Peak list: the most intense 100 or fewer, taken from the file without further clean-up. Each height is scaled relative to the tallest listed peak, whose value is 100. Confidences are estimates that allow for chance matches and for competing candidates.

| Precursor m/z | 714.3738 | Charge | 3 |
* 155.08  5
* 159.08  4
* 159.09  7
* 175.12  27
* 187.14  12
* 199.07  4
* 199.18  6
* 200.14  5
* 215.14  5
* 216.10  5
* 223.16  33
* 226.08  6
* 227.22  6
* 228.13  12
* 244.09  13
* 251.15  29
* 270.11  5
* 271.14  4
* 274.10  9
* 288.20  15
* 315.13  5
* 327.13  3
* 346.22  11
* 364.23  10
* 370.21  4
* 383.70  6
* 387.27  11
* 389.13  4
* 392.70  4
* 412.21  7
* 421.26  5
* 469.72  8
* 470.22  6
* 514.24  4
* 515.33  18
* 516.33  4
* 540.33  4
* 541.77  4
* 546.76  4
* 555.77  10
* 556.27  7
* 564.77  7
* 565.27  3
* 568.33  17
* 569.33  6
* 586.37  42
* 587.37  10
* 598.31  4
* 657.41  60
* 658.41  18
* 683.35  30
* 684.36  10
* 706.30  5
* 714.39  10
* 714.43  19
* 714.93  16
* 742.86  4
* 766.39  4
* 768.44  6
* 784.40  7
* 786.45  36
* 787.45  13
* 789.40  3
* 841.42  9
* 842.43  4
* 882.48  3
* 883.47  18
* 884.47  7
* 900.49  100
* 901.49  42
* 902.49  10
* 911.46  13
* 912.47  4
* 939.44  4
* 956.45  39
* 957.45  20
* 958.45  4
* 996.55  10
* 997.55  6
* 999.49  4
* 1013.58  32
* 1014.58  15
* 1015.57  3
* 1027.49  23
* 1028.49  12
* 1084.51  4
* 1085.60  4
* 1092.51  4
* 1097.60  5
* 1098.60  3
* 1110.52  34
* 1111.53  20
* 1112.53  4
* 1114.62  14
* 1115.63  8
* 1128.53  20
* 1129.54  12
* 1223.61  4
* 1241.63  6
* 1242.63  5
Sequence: HILGFDTGDATLNEAAQVLR
Certainty: 99%
Modified residues: none | Elemental formula: C93H149N27O31 | Theoretical neutral mass: 2140.0913 Da | Cleavages seen: 18 of 19 | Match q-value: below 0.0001 | Source protein: RNA transcription, translation and transport factor protein (rtraf, Q7ZUH1) | Location: 184-203 | Organism: Danio rerio | Observed mass: 2140.100 Da | Residues the ladder does not order: H1-I2
Ions assigned: 175.12 = y1, 288.20 = y2, 387.27 = y3, 515.33 = y4, 586.37 = y5, 657.41 = y6, 786.45 = y7, 900.49 = y8, 1013.58 = y9, 1114.62 = y10, 251.15 = b2, 364.23 = b3, 421.26 = b4, 568.33 = b5, 683.35 = b6, 784.40 = b7, 392.70 = b7^2, 841.42 = b8, 956.45 = b9, 1027.49 = b10, 514.24 = b10^2, 1128.53 = b11, 564.77 = b11^2, 1241.63 = b12, 742.86 = b14^2, 768.44 = y7-H2O, 882.48 = y8-H2O, 883.47 = y8-NH3, 996.55 = y9-NH3, 1097.60 = y10-NH3, 346.22 = b3-H2O, 766.39 = b7-H2O, 383.70 = b7-H2O^2, 412.21 = b8-H2O^2, 469.72 = b9-H2O^2, 1110.52 = b11-H2O, 555.77 = b11-H2O^2, 1223.61 = b12-H2O, 223.16 = a2, 540.33 = a5, 999.49 = a10, 159.08 = internal TG, 187.14 = internal TL-CO, 200.14 = internal LN-CO, 215.14 = internal TL, 216.10 = internal NE-CO, 226.08 = internal NE-H2O, 228.13 = internal LN, 244.09 = internal NE, 271.14 = internal AAQ, 274.10 = internal DTG, 315.13 = internal NEA, 370.21 = internal AAQV, 389.13 = internal DTGD, 470.22 = b9-H2O^2 isotope, 516.33 = y4 isotope, 556.27 = b11-H2O^2 isotope, 565.27 = b11^2 isotope, 569.33 = b5 isotope, 587.37 = y5 isotope, 658.41 = y6 isotope, 684.36 = b6 isotope, 787.45 = y7 isotope, 842.43 = b8 isotope, 884.47 = y8-NH3 isotope, 901.49 = y8 isotope, 902.49 = y8 2nd isotope, 957.45 = b9 isotope, 958.45 = b9 2nd isotope, 997.55 = y9-NH3 isotope, 1014.58 = y9 isotope, 1028.49 = b10 isotope, 1098.60 = y10-NH3 isotope, 1111.53 = b11-H2O isotope, 1112.53 = b11-H2O 2nd isotope, 1115.63 = y10 isotope, 1129.54 = b11 isotope, 1242.63 = b12 isotope

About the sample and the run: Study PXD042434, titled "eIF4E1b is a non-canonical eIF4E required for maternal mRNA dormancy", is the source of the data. The origin of the sample is Danio rerio. Anti-GFP agarose immunoprecipitation from oocyte or embryo lysates, on-bead tryptic digestion; nanoLC (PepMap C18, 120 min gradient) on Orbitrap Exploris 480 or Orbitrap Eclipse with FAIMS, data-dependent acquisition. Digestion: trypsin. Precursor fragmentation: HCD.